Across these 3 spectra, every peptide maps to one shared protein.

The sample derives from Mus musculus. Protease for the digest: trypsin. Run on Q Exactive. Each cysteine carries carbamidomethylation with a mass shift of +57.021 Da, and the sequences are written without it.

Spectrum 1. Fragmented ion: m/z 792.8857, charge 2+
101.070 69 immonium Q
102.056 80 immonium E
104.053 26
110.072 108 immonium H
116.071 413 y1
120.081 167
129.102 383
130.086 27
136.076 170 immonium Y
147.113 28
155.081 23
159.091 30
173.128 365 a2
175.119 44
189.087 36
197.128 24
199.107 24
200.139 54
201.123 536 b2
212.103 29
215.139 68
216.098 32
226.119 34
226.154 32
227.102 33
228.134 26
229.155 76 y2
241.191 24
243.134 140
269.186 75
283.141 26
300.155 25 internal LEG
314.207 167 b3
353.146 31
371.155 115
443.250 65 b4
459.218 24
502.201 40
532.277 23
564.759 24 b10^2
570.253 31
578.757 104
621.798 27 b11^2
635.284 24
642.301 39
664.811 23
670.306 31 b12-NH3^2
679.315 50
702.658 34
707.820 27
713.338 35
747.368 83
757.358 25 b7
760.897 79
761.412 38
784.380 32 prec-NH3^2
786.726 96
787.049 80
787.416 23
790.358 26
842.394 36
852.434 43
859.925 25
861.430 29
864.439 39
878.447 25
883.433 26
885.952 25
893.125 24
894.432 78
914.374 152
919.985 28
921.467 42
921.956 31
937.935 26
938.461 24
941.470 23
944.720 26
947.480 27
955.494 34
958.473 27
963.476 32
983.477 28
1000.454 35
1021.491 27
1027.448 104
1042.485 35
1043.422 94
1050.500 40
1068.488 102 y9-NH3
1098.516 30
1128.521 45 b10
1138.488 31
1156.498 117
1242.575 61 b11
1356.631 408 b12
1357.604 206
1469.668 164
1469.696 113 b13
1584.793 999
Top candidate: SLLEGQEAHYNNLP (0.99)

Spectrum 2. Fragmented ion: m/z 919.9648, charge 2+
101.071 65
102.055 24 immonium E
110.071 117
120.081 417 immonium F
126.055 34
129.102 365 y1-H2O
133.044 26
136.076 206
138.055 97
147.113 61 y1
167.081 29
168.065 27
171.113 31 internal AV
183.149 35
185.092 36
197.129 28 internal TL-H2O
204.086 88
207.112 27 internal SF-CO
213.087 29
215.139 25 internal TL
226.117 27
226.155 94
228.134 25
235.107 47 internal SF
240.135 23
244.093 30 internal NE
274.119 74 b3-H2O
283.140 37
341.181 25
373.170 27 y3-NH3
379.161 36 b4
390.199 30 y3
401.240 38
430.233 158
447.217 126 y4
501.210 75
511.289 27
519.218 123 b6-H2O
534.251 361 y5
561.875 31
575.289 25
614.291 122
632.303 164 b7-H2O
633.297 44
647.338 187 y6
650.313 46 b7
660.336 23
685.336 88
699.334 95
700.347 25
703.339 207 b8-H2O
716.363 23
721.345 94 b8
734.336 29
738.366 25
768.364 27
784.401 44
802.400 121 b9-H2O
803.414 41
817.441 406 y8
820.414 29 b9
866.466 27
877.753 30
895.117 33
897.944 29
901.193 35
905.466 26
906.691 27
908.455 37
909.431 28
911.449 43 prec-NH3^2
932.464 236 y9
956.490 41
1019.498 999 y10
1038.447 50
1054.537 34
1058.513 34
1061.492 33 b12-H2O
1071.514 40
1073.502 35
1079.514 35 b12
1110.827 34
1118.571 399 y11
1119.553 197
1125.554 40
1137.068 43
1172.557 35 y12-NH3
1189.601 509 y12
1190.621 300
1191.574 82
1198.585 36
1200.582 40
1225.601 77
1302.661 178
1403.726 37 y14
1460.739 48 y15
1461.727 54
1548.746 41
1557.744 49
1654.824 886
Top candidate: GSFSGTLAVSDGLLSGNEK (0.99)

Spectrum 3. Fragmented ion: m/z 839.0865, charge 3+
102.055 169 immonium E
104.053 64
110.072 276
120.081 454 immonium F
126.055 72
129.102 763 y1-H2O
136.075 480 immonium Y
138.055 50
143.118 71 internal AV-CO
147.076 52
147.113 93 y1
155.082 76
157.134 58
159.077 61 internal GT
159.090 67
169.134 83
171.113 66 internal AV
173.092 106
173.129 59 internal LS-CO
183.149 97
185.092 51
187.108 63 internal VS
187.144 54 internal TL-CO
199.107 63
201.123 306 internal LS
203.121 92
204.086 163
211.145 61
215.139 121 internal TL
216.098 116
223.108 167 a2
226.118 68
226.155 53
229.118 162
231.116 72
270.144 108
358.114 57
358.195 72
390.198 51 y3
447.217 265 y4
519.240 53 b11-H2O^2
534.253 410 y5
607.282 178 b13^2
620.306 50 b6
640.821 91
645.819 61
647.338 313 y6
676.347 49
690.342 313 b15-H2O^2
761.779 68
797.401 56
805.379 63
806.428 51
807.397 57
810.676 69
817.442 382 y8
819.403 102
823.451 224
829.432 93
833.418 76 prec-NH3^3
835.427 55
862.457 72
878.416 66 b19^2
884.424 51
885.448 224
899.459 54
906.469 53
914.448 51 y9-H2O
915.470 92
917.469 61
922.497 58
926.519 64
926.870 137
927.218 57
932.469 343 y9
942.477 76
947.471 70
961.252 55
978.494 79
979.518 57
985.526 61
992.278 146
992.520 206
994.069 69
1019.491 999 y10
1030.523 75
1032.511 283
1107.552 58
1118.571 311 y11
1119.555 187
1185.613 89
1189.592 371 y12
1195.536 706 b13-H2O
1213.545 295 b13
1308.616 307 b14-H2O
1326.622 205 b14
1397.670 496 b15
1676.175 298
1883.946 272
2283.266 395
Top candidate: SYGGVRGGSFSGTLAVSDGLLSGNEK (0.99)

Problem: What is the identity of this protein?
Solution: Keratin, type I cytoskeletal 19 (Krt19, P19001).

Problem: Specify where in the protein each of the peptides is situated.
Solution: SYGGVRGGSFSGTLAVSDGLLSGNEK (59-84), GSFSGTLAVSDGLLSGNEK (66-84), SLLEGQEAHYNNLP (385-398).

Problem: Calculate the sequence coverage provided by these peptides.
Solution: 10% (40 of 403 residues).